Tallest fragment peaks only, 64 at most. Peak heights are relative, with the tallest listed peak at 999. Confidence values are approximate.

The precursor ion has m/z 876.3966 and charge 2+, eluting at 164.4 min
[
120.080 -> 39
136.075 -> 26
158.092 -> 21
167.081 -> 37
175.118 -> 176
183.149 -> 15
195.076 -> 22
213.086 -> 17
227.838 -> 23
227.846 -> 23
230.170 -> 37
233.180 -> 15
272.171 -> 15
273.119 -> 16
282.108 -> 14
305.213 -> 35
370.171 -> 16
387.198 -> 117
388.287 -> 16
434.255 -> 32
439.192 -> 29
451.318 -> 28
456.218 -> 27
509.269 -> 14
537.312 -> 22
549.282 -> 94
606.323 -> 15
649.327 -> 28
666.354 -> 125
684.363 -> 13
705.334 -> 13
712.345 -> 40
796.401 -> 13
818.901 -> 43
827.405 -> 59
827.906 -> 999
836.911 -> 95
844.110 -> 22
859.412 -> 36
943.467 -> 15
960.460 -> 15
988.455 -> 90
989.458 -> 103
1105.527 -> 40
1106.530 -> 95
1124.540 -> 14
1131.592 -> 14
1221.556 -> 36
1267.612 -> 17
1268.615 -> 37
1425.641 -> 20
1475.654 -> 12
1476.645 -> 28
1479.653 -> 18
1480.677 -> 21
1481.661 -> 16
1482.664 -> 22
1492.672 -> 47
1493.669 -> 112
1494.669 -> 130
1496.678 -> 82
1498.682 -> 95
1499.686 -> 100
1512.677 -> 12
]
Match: [TMTpro]-EDYFEPIS[Phospho]PDR [very high, 99%]
Modifications: a TMTpro tag on the N-terminus and phosphorylation on S8 | Chemical formula: C69[13C]7H112N15[15N]2O28P | Calculated mass: 1750.7776 Da | Matched intensity: 31% | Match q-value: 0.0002 | Species: Homo sapiens | Measured neutral mass: 1750.779 Da | Order taken from the database: P6-S8, P9-D10
Fragment assignments: 175.118: y1, 666.354: y6-H3PO4, 387.198: y3, 989.458: b5 isotope, 549.282: b2, 988.455: b5, 827.405: p-H3PO4^2, 1105.527: y9-H3PO4, 712.345: b3, 120.080: immonium F, 859.412: b4, 305.213: intact tag, 434.255: b1, 456.218: y4-H3PO4, 136.075: immonium Y, 158.092: y1-NH3, 1267.612: b8-H3PO4, 273.119: y2-NH3, 370.171: y3-NH3, 960.460: a5

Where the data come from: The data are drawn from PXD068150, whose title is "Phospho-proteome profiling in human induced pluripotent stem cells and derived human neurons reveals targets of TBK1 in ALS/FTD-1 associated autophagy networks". Source organism: Homo sapiens. The sample: method: TMTpro 18-plex, Orbitrap HCD MS2. Cleavage enzyme: trypsin. The technique used to fragment the peptides was HCD.